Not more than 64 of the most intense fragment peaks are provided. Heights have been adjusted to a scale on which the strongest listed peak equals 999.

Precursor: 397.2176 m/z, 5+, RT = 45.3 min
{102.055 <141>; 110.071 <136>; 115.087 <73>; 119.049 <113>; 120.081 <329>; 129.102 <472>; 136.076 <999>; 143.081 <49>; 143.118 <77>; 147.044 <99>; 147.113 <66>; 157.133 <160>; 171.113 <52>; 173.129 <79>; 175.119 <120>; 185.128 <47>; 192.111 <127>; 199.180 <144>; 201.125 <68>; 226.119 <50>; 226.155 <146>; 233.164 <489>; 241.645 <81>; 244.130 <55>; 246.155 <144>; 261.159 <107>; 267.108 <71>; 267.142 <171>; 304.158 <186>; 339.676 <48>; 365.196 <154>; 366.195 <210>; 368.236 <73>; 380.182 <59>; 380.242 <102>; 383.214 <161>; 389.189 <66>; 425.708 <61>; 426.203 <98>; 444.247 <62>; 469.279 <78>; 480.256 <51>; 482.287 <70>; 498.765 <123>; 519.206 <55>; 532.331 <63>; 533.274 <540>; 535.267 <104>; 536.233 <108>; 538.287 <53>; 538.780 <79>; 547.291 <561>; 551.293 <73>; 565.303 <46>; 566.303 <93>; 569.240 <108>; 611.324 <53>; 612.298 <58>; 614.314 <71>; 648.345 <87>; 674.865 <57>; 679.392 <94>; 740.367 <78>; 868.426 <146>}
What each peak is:
102.055	imm E
110.071	imm H
115.087	int AA-CO
136.076	imm Y
143.081	int AA
143.118	int VA-CO
157.133	int AL-CO
171.113	int VA
175.119	y1
185.128	int AL
192.111	y3 2+
226.155	int PK
241.645	y4 2+
246.155	y2
365.196	y9 3+
383.214	y3
425.708	y7-H2O 2+
426.203	y7-NH3 2+
482.287	y4
498.765	y8 2+
538.287	y9-H2O 2+
538.780	y9-NH3 2+
547.291	y9 2+
611.324	y5
612.298	int PKQEE
674.865	y12 2+
740.367	y6
868.426	y7
Rank 1: YNKEVAALPKQEEVHAR, 90%
Formula: C87H140N26O27; Mass error: +6.8 ppm; Explained intensity: 47%; Bond coverage: 10 of 16; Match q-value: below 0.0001; Species: Rhizobium leguminosarum

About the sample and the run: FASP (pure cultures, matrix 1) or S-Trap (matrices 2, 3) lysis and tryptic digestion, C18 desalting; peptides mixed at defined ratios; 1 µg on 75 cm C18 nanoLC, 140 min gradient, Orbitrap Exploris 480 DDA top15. Cleavage enzyme: trypsin. The mass spectrometer used was Orbitrap Exploris 480, with HCD as the fragmentation method.